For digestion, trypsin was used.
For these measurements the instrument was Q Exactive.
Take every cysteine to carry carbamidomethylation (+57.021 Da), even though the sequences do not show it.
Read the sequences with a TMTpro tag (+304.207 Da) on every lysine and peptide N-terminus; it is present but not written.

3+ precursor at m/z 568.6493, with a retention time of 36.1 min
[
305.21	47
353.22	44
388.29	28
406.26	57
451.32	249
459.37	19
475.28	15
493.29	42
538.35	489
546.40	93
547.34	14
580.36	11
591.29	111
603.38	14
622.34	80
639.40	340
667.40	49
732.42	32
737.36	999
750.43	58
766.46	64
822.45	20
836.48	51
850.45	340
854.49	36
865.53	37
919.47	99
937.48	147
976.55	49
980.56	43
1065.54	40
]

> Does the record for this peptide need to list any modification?
No modifications to list.

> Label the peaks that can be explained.
305.21 [tag ion], 406.26 [b1], 451.32 [y1], 475.28 [b2-H2O], 493.29 [b2], 538.35 [y2], 622.34 [b3], 639.40 [y3], 737.36 [b4], 750.43 [y4-NH3], 822.45 [a5], 836.48 [y5-H2O], 850.45 [b5], 854.49 [y5], 919.47 [b6-H2O], 937.48 [b6], 1065.54 [b7]

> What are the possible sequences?
TSEDISQTSK [0.99]

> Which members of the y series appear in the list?
y1, y2, y3 and y5.

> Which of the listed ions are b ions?
b1, b2, b3, b4, b5, b6 and b7.

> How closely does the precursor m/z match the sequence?
Using the theoretical m/z of 568.6484, one obtains an error of +1.5 ppm.